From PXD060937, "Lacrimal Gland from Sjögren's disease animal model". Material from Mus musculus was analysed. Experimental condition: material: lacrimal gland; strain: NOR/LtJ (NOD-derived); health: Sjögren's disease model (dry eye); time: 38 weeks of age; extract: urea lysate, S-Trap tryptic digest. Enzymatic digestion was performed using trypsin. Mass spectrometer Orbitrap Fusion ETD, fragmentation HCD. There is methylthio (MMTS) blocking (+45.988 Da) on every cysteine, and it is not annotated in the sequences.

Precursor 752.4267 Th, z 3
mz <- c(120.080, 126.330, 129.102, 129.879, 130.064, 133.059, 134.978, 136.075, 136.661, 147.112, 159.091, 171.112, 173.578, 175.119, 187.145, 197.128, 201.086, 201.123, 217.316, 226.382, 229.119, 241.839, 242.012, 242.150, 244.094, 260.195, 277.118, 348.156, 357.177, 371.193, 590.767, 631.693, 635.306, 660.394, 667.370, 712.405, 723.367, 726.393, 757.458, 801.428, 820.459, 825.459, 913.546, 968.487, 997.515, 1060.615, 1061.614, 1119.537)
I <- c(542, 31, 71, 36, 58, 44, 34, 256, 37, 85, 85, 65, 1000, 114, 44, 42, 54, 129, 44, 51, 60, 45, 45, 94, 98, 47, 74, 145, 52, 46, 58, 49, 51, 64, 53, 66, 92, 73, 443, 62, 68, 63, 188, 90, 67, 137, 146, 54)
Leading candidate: DQLLELIGDVVFGVPSVIVSR, 90%
PTMs: none
Formula: C103H171N25O31
Monoisotopic mass: 2254.2573 Da
Precursor error: +0.4 ppm
Explained intensity: 34%
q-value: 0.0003
Fragment matches: 175.119 y1, 757.458 y7, 913.546 y9, 1060.615 y10, 244.094 b2, 357.177 b3, 997.515 b9, 1061.614 y20-H2O++, 371.193 internal GDVV, 120.080 imm F